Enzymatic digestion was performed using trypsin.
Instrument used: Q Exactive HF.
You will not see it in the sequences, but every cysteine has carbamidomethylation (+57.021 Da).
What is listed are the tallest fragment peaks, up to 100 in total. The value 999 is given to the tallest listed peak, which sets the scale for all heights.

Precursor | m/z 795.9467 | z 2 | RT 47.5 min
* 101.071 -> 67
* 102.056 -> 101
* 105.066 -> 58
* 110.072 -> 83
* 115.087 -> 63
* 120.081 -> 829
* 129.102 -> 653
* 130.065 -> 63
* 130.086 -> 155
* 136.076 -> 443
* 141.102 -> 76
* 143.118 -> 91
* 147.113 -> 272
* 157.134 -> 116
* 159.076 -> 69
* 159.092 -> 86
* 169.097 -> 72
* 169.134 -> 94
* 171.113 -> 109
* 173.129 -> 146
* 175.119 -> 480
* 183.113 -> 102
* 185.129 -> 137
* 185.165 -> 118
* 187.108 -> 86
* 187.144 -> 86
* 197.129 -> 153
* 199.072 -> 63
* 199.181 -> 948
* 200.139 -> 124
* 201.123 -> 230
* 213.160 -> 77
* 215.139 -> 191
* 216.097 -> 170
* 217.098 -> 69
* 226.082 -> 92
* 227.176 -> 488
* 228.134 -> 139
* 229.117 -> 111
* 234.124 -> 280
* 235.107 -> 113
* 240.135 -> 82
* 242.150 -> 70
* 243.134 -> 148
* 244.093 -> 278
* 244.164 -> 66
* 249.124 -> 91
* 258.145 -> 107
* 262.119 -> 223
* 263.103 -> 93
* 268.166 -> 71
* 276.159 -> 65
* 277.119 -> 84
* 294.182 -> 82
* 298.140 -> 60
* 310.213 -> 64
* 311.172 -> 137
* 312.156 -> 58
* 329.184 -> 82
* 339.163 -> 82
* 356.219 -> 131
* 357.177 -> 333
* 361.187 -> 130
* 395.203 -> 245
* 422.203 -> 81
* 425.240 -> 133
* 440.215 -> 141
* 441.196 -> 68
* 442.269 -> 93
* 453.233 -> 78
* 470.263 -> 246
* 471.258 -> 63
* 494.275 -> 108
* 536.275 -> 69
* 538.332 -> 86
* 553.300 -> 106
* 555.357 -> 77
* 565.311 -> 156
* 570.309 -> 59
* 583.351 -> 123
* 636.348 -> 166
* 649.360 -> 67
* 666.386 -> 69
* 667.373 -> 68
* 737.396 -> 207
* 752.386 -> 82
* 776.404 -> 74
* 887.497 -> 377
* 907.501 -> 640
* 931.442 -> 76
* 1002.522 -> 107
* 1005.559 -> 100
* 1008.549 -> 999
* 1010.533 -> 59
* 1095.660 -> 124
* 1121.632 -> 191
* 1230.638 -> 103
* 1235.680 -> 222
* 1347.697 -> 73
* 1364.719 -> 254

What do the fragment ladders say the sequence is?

Precursor record: m/z 795.9467 | charge 2+ | neutral mass 1589.879 Da.

y series, C-terminal residue first, counted from water plus a proton (19.018):
y1 175.119: +156.101 = R
y3 395.203: +220.084 = possibly G + Y
y4 494.275: +99.072 = V
y5 565.311: +71.036 = A
y6 636.348: +71.037 = A
y7 737.396: +101.048 = T
y9 907.501: +170.105 = possibly A + V, or G + L/I
y10 1008.549: +101.048 = T
y11 1121.632: +113.083 = L/I
y12 1235.680: +114.048 = N
y13 1364.719: +129.039 = E
Whole peptide (MH+) minus the last y ion: 226.17 = maybe L/I + L/I

b ladder, read from the N-terminal end, beginning with a proton (1.007):
b2 227.176: +226.169 = maybe L/I + L/I
b3 356.219: +129.043 = E
b4 470.263: +114.044 = N
b5 583.351: +113.088 = L/I

These singly charged ions give only part of the sequence: <226.169>ENLT<170.105>TAAV<220.084>R. L is written for L/I.

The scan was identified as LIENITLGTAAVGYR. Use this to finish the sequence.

226.169 Da is LI, whose residues add up to 226.168.
170.105 Da is LG, whose residues add up to 170.106.
220.084 Da is GY, whose residues add up to 220.085.
The whole peptide comes to 1589.878 Da, against 1589.879 measured.

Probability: 99%
Annotated peaks:
Imm-E: 102.056
Imm-Y: 136.076
y1: 175.119
a2: 199.181
b2: 227.176
int. AVG: 228.134
int. AAV: 242.150
int. NIT-H2O: 311.172
int. NIT: 329.184
b3: 356.219
int. IEN: 357.177
y3: 395.203
a4: 442.269
b4-NH3: 453.233
b4: 470.263
y4: 494.275
y5: 565.311
b5: 583.351
y6: 636.348
b6-H2O: 666.386
b6-NH3: 667.373
y7: 737.396
y8-H2O: 776.404
y9: 907.501
y10: 1008.549
y11: 1121.632
y12: 1235.680
y13-NH3: 1347.697
y13: 1364.719